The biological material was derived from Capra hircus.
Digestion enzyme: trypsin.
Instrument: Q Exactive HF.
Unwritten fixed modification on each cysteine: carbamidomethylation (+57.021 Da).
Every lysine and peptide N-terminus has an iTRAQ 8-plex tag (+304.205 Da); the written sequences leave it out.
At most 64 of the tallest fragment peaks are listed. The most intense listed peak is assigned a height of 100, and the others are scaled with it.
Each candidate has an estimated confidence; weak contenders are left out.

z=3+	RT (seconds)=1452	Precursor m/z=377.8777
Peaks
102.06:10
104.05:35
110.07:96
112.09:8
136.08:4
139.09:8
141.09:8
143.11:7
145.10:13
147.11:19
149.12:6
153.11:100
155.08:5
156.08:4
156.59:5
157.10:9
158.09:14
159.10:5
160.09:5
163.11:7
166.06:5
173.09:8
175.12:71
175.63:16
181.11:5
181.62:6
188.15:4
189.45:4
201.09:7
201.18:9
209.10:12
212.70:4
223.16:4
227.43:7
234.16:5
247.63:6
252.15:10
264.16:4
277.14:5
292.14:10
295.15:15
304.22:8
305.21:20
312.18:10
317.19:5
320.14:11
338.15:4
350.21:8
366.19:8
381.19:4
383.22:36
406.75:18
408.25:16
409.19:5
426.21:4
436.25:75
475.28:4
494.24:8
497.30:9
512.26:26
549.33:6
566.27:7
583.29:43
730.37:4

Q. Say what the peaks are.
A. y1 (175.12), y2 (312.18), y2++ (156.59), y3 (383.22), y4 (512.26), y5 (583.29), b1 (436.25), b2 (549.33), y1-NH3 (158.09), y2-NH3 (295.15), y3-NH3 (366.19), y4-H2O (494.24), y4-H2O++ (247.63), y5-NH3 (566.27), a1 (408.25), internal AE-CO (173.09), internal AH-CO (181.11), internal AE (201.09), internal AH (209.10), internal EAH-H2O (320.14), internal EAH (338.15), internal AEAH (409.19), imm(E) (102.06), imm(M) (104.05), imm(H) (110.07), imm(R-NH3) (112.09)

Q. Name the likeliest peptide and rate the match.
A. MIAEAHR
Certainty: almost certain